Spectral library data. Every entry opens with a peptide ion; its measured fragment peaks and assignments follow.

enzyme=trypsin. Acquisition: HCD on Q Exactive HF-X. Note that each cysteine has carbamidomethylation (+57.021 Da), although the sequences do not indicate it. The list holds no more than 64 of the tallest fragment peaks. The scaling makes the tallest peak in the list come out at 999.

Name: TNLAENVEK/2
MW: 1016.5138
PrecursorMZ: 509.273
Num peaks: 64
101.073 26
102.057 158 imm(E)
110.073 58
129.068 63
129.104 453 y1-H2O
130.088 380 y1-NH3
131.084 38
136.078 48
147.115 659 y1
157.111 27
159.079 39
171.079 29
175.122 24
181.063 26
188.106 29 a2
199.075 31 b2-NH3
200.143 26
201.127 28
204.137 27
215.106 28
215.143 24
216.101 286 b2
218.153 26
228.138 25
240.138 100
243.138 32
258.149 268 y2-H2O
260.201 41
276.160 252 y2
284.164 71
295.156 32
300.929 45
310.181 28
314.680 26
315.136 24 internal-AEN
329.188 37 b3
355.203 54
389.245 196
414.255 57
485.325 28
487.283 37
489.275 39 y4
499.796 67
500.288 139
501.323 24
504.276 30
513.321 79
543.261 45
556.369 29
611.325 66
618.319 124 y5
628.351 999
656.344 36
689.356 174 y6
739.386 40
741.436 286
757.399 50
786.378 30
799.430 38
802.442 165 y7
842.486 159
860.491 55
870.479 408
888.501 47
Confidence: 0.99

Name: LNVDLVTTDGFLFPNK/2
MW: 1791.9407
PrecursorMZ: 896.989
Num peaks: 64
129.104 104 y1-H2O
133.088 137
147.115 130 y1
183.116 81
186.126 98 internal-NV-CO
199.183 87
203.124 110
211.111 80 b2-NH3
212.107 140 internal-PN
214.122 127 internal-NV
215.142 190
227.179 90
228.138 909 b2
231.120 113
243.137 208
261.160 93 y2
282.185 82
300.938 129
327.207 159 b3
328.190 182 internal-VDL
329.151 186 internal-NVD
358.213 999 y3
396.193 97
414.200 86
425.209 130 b4-NH3
442.236 393 b4
456.253 113
469.283 80
495.262 190
496.249 183
505.284 360 y4
513.271 104
519.299 172
527.326 78 a5
538.297 81 b5-NH3
541.307 86
555.321 232 b5
567.289 80
614.308 177
618.381 84
654.393 101 b6
723.390 86
727.398 133
760.451 117
822.464 181 y7
874.461 254
875.476 105
927.486 121
932.530 153
937.482 143 y8
980.485 94
1028.533 140 b10
1029.551 93
1037.530 255
1038.533 324 y9
1095.519 141
1139.588 683 y10
1141.613 96
1148.606 97
1166.576 257
1238.657 373 y11
1279.660 308
1351.739 103 y12
1466.776 183 y13
Confidence: 0.99

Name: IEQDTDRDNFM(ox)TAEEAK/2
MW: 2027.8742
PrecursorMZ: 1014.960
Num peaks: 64
109.214 40
109.270 33
112.769 65
112.779 20
112.825 59
129.105 88 y1-H2O
130.088 42 y1-NH3
147.115 74 y1
173.095 35
200.142 26 y2-H2O
201.089 22
217.137 21
217.159 19
218.153 172 y2
243.139 25 b2
300.933 57
302.139 74 internal-TAE
329.186 49 y3-H2O
330.132 23 internal-AEE
347.197 102 y3
373.175 20
419.039 21
445.198 47
458.232 21 y4-H2O
462.226 38
476.244 51 y4
486.226 23 b4
516.237 77
547.280 50 y5
605.286 147
648.331 49 y6
669.333 23
701.303 64
731.362 21
732.818 20 b12-H2O 2+
740.354 34 y13-CH4SO 2+
772.354 84 y13 2+
772.844 25
777.348 19 b13 2+
790.355 102
834.426 426
841.865 20 b14 2+
861.884 23
893.890 40 y15 2+
950.484 21
973.435 54 b8
973.959 33
974.437 54 b8 13C
982.961 999 precursor-CH4SO 2+
1005.958 75 precursor-H2O 2+
1006.450 104 precursor-NH3 2+
1056.483 21 y9
1087.480 18 b9
1088.488 19 b9 13C
1206.557 34
1234.572 61
1327.629 31
1381.597 35 b11
1482.631 25 b12
1553.675 30 b13
1618.722 26 b14-CH4SO
1682.709 30 b14
1747.761 21 b15-CH4SO
1811.765 23 b15
Confidence: 0.99

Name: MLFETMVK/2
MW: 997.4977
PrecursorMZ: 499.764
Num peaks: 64
101.073 25
104.055 297 imm(M)
110.073 27
115.089 26
120.083 133 imm(F)
129.104 101 y1-H2O
130.088 56 y1-NH3
136.078 105
140.073 31
147.115 123 y1
157.136 28
159.079 28
168.068 28
172.118 304
175.121 25
187.074 38
199.183 73
201.126 29
203.106 143 internal-ET-CO
204.083 23
215.051 31
217.140 999 a2
227.179 49
231.100 72 internal-ET
232.079 32
233.099 35 internal-TM
233.168 33 internal-LF-CO
235.148 72
244.169 58
245.135 171 b2
246.185 95 y2
249.127 24 internal-FE-CO
251.153 23
260.200 50
261.164 25 internal-LF
263.143 31
277.123 66 internal-FE
300.160 40
332.170 24 internal-TMV
347.107 53
360.160 46 internal-FET-H2O
362.143 24 internal-ETM
377.228 56 y3
378.171 115 internal-FET
410.212 38
469.262 27
478.276 134 y4
491.194 36
506.342 42
509.214 42 internal-FETM
580.287 24
589.313 30 y5-H2O
605.411 23
607.320 123 y5
608.307 33
613.319 50
673.407 48
726.405 25
736.390 52
754.391 575 y6
768.476 81
772.477 52
856.480 58
867.477 178 y7
Confidence: 0.99